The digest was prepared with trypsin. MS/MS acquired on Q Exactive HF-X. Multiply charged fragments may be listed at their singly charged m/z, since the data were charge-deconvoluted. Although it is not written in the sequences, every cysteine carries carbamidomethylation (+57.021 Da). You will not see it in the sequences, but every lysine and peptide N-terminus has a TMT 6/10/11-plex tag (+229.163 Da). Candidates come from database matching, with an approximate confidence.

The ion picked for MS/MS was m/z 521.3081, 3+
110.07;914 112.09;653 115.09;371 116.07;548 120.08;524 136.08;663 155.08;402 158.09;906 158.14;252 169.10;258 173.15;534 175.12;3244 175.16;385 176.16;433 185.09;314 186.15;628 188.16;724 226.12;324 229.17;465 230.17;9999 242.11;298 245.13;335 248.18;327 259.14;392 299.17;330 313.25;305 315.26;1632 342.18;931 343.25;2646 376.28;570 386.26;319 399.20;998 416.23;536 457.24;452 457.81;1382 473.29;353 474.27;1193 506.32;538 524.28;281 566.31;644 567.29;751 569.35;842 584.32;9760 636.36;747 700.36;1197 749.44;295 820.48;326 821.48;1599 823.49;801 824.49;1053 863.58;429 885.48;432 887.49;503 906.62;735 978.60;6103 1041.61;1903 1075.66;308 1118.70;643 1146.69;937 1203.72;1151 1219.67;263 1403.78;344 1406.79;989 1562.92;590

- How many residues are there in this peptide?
  10 residues.

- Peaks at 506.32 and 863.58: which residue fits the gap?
  The interval measures 357.26 and matches lysine (K) with a TMT 6/10/11-plex tag, residue mass 357.26.

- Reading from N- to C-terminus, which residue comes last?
  Arginine, written R.

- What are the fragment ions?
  {"y1": 175.12, "y4": 416.23, "y6": 584.32, "y9": 1219.67, "b1": 343.25, "b2": 506.32, "b3": 863.58, "b4": 978.60, "b5": 1075.66, "b6": 1146.69, "b7": 1203.72, "y1-NH3": 158.09, "y2-NH3": 245.13, "y3-NH3": 342.18, "y4-NH3": 399.20, "y6-H2O": 566.31, "y6-NH3": 567.29, "a1": 315.26, "a6": 1118.70, "internal GP": 155.08, "internal PA": 169.10, "internal PS": 185.09, "internal PAG": 226.12, "internal GPS": 242.11, "internal KD": 473.29, "internal YKD": 636.36, "imm(R-NH3)": 112.09, "imm(Y)": 136.08, "whole tag": 230.17}

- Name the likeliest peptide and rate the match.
  1. LYKDPAGPSR | very high